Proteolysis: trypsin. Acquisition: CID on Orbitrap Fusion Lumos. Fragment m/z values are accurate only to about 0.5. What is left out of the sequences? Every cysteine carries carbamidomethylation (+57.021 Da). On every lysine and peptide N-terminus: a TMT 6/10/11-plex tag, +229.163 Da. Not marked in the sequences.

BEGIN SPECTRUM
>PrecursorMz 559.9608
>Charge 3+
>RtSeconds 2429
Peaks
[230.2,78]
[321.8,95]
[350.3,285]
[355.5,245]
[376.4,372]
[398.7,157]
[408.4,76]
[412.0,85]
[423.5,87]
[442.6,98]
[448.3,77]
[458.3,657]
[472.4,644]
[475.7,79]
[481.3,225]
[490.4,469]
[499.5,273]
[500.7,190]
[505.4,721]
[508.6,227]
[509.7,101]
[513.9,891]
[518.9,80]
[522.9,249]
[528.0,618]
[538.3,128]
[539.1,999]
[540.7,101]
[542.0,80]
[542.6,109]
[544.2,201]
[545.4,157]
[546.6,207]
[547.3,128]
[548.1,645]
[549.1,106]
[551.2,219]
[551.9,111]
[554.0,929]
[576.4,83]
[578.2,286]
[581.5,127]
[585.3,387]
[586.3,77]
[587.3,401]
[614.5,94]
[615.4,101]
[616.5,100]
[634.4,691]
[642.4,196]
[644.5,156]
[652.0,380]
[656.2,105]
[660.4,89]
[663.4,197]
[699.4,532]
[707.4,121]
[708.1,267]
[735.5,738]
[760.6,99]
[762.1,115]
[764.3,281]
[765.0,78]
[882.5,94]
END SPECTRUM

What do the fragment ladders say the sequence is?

The uncharged mass of the precursor at m/z 559.9608 (3+) is 1676.861 Da.

From a start of water plus a proton (19.018), the y ions read from the C-terminal end:
y1 376.4: +357.4 = K(+229.16)
y2 505.4: +129.0 = E
y3 634.4: +129.0 = E
y4 735.5: +101.1 = T
y5 882.5: +147.0 = F
Spacing between the final y ion and MH+: 795.4 = a gap, left open

b series, N-terminal end first, starting from the mass of a proton (1.007):
b2 448.3: +447.3 = a gap that may be A + F, or A + M(+15.99), or M + S, after taking off the terminal +229.16 (this step gives no order)
b3 585.3: +137.0 = H
b4 642.4: +57.1 = G
b5 699.4: +57.0 = G

The complement of y 882.5 lies 97.0 from b 699.4: P

Combined: [447.3 Da]HGGPFTEEK. These steps give only the mass of each gap.

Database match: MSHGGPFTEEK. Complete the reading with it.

447.3: [TMT6plex]-MS, 447.235 by calculation
Calculated mass 1676.860 Da; observed 1676.861 Da.

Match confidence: high
Marked peaks:
b4^2+	321.8
b5^2+	350.3
y1	376.4
b2	448.3
b7^2+	472.4
y6^2+	490.4
y2	505.4
b8-H2O^2+	513.9
y7^2+	518.9
b8^2+	522.9
y8^2+	547.3
parent-H2O^3+	554.0
b3	585.3
b3 M+1	586.3
b9^2+	587.3
y3	634.4
b4	642.4
b10^2+	652.0
b5	699.4
y4	735.5
y5	882.5